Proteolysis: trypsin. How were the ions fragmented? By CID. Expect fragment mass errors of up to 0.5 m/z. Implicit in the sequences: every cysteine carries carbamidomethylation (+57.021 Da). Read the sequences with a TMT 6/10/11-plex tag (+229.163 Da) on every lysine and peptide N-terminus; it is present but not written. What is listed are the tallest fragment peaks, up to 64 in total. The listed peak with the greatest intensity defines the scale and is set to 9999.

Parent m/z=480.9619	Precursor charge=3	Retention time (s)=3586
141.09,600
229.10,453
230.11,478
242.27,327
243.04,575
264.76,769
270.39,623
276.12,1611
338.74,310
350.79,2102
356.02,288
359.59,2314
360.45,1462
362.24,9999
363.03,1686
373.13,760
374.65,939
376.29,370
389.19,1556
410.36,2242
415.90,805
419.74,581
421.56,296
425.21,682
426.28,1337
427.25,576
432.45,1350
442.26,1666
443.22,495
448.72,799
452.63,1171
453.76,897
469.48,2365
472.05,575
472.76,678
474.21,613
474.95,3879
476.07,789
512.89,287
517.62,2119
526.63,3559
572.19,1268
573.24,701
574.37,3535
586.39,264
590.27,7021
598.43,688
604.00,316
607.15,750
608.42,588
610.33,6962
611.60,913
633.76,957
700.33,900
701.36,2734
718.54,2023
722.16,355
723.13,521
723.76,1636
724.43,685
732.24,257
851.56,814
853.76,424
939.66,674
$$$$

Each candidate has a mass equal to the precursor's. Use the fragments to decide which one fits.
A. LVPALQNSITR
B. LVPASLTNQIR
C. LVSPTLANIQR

A: LVPALQNSITR.

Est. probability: 0.99
Fragment annotation: y(2)+ 276.12; y(3)+ 389.19; y(5)+ 590.27; y(6)++ 359.59; b(2)+ 442.26; b(4)+ 610.33; b(5)++ 362.24; b(6)+ 851.56; b(6)++ 426.28; b(8)++ 526.63; b(10)++ 633.76; y(6)-H2O+ 700.33; y(6)-H2O++ 350.79; b(9)-H2O++ 574.37; parent-H2O+++ 474.95; b(2)+ isotope 443.22